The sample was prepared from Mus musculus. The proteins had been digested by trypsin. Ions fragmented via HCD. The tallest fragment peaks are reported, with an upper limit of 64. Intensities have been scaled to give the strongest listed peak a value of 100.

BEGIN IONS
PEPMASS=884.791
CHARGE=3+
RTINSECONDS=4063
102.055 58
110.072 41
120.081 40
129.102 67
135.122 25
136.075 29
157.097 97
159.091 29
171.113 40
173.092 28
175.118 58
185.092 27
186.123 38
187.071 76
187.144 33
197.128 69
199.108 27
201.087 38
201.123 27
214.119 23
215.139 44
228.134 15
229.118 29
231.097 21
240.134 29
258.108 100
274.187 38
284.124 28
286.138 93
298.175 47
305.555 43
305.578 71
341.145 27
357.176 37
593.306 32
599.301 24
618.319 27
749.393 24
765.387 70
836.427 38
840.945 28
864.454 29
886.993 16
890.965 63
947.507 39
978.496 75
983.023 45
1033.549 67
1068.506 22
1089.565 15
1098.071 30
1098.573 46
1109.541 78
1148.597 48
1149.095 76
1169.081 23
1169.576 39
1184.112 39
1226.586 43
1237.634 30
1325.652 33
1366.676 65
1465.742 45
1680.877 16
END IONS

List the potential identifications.
VGEATETALTTLVEKMNVFNTEVR - 99%

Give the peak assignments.
m/z 102.055: imm E
m/z 120.081: imm F
m/z 129.102: a2
m/z 157.097: b2
m/z 173.092: AT internal
m/z 175.118: y1
m/z 186.123: NV-28 internal
m/z 187.071: GE internal
m/z 187.144: LT-28 internal
m/z 197.128: LT-18 internal
m/z 201.087: EA internal
m/z 201.123: VE-28 internal
m/z 214.119: NV internal
m/z 215.139: LT internal
m/z 229.118: VE internal
m/z 231.097: TE internal
m/z 258.108: GEA internal
m/z 274.187: y2
m/z 286.138: b3
m/z 357.176: b4
m/z 618.319: y5
m/z 765.387: y6
m/z 864.454: y7
m/z 890.965: y15^2
m/z 947.507: y16^2
m/z 978.496: y8
m/z 983.023: y17^2
m/z 1033.549: y18^2
m/z 1089.565: y19-17^2
m/z 1098.071: y19^2
m/z 1098.573: y19^2+i
m/z 1109.541: y9
m/z 1148.597: y20^2
m/z 1149.095: y20^2+i
m/z 1184.112: y21^2
m/z 1237.634: y10
m/z 1366.676: y11
m/z 1465.742: y12

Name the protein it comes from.
Sarcoplasmic/endoplasmic reticulum calcium ATPase 1 (Atp2a1, Q8R429), residues 437 to 460.